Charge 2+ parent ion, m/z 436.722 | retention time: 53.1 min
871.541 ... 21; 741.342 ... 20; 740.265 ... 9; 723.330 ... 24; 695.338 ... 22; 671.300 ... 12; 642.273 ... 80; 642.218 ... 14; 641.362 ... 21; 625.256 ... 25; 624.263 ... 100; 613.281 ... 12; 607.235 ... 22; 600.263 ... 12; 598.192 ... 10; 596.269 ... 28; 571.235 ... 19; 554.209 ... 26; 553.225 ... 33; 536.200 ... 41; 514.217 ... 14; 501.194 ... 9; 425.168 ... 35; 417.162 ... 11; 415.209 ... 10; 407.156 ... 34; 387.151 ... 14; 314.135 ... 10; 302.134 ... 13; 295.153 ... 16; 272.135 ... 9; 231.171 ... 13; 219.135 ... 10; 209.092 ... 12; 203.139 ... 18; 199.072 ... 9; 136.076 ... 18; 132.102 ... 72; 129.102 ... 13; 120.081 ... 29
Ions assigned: y1 at 132.102, y2 at 231.171, b5 at 571.235, b6 at 642.273, b7 at 741.342, b2-NH3 at 209.092, b4-NH3 at 425.168, b5-H2O at 553.225, b5-NH3 at 554.209, b6-H2O at 624.263, b7-H2O at 723.330, int. TEA at 302.134, int. PDT at 314.135, int. DTEA at 417.162, int. PDTEA at 514.217, int. PDTEAV at 613.281
Interpretation: QPDTEAVL (0.90)
Modified residues: none | Theoretical neutral mass: 871.4287 Da | Bond coverage: 3 of 7 | Source protein: Methylosome subunit pICln (CLNS1A, P54105) | Taxon: Homo sapiens | Precursor neutral mass: 871.429 Da | Residues the ladder does not order: Q1-E5

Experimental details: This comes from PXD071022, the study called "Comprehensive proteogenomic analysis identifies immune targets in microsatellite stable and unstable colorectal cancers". The sample material stems from Homo sapiens. The sample: material: primary tumor tissue (large intestine); clinical group: colorectal adenocarcinoma; extract: HLA class I peptides (W6/32 immunoprecipitation). Digestion: none; peptides measured without protease treatment. Instrument for these spectra: Orbitrap Ascend.